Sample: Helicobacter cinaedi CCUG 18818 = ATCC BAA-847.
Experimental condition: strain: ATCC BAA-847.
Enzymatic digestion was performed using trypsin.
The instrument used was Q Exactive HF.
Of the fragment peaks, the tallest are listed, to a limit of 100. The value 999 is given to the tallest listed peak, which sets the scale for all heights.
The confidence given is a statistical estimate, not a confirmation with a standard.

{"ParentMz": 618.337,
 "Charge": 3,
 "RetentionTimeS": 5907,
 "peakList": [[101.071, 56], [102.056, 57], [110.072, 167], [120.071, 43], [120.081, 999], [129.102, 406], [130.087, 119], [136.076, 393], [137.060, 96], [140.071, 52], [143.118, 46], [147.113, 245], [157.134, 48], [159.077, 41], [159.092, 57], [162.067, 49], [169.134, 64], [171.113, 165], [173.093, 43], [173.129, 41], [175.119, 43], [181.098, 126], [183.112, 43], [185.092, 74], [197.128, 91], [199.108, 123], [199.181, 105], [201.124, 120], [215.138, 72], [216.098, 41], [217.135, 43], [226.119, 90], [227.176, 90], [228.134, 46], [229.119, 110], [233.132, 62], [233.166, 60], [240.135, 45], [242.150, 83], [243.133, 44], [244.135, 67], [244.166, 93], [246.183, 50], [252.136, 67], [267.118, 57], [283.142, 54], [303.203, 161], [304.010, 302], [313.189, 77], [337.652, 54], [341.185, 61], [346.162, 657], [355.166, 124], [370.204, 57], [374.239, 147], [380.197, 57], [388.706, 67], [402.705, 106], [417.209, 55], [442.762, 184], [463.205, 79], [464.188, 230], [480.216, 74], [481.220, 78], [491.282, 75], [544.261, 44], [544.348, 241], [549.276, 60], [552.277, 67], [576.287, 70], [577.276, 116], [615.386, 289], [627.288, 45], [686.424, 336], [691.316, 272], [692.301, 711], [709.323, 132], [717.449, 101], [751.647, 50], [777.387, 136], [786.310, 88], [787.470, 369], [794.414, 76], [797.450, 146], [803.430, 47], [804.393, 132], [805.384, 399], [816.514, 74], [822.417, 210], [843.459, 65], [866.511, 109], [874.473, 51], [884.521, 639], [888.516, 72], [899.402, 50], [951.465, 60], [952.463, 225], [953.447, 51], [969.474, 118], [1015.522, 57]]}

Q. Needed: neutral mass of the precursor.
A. Take the m/z, subtract 1.00728, multiply what remains by 3, and you get 1851.989 Da.

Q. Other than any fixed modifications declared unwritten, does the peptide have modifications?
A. No, there is none to report.

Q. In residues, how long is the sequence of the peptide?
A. It contains 19 residues.

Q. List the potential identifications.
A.
* QTGGHIDIFPTAAGLAGVK, probability 99%

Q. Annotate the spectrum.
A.
101.071 → a1
110.072 → immonium H
120.081 → immonium F
129.102 → y1-H2O
130.087 → y1-NH3
143.118 → internal GL-CO
147.113 → y1
159.077 → internal TG
171.113 → internal GL
173.093 → internal TA
181.098 → internal PT-H2O
199.108 → internal PT
201.124 → internal ID-CO
216.098 → internal TGG
228.134 → internal AGV
229.119 → internal ID
242.150 → internal AGL
244.166 → y5²⁺
246.183 → y2
303.203 → y3
313.189 → internal AAGL
341.185 → internal PTAA
346.162 → b7-H2O²⁺
355.166 → b7²⁺
374.239 → y4
402.705 → b8-H2O²⁺
442.762 → y10²⁺
463.205 → b5-H2O
464.188 → b5-NH3
481.220 → b5
544.348 → y6
576.287 → b6-H2O
577.276 → b6-NH3
615.386 → y7
686.424 → y8
691.316 → b7-H2O
692.301 → b7-NH3
709.323 → b7
787.470 → y9
794.414 → a8
803.430 → y17-H2O²⁺
804.393 → b8-H2O
805.384 → b8-NH3
822.417 → b8
866.511 → y10-H2O
884.521 → y10
951.465 → b9-H2O
952.463 → b9-NH3
969.474 → b9

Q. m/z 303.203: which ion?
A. Assignment for m/z 303.203: y3, i.e. the last 3 residues (GVK), charge 1+.

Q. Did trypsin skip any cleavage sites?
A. None were missed.

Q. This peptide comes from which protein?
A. Sulfatase (HCBAA847_0006, A0AAI8MLP6), residues 546 to 564; number of other genes with the same peptide: 1.

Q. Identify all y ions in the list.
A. y1, y2, y3, y4, y5, y6, y7, y8, y9 and y10.